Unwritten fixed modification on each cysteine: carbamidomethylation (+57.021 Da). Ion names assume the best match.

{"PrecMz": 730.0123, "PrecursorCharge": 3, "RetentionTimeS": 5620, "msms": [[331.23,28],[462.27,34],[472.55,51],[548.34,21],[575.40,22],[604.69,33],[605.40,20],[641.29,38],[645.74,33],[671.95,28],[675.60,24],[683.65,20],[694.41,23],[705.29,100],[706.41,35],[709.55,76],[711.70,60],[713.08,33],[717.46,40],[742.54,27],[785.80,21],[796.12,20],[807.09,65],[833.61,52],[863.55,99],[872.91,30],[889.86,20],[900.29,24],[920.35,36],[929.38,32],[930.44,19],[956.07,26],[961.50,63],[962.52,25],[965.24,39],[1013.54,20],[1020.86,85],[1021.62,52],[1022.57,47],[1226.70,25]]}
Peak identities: 331.23 is y3 +ALK; 462.27 is y4 +M; 575.40 is y5 +L; 833.61 is y7 +EE; 961.50 is y8 +Q; 1226.70 is b10; 742.54 is b12++ +QE; 807.09 is b13++ +E; 863.55 is b14++ +L; 929.38 is b15++ +M; 1020.86 is b17++ +AL; 548.34 is b9-H2O++; 962.52 is y8 M+1
Sequences that fit:
* SDLEM[Oxidation]QYETLQEELMALK selected as M+1 - tentative, 55%
* SDLEM[Oxidation]Q[Deamidated]YETLQEELMALK - doubtful, 20%
* SDLEM[Oxidation]QYETLQ[Deamidated]EELMALK - doubtful, 10%
Protein match: Keratin, type I cytoskeletal 9 (KRT9, P35527) | Position in protein: 272-289 | Protein's organism: Homo sapiens | Precursor neutral mass: 2187.015 Da (M+1 peak)

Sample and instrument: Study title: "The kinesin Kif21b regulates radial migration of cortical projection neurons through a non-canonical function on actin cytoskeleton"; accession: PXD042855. The biological source of the sample is Mus musculus. Digest: trypsin. Fragmentation: CID; instrument: Orbitrap Exploris 480. Fragment tolerance: 0.5 m/z.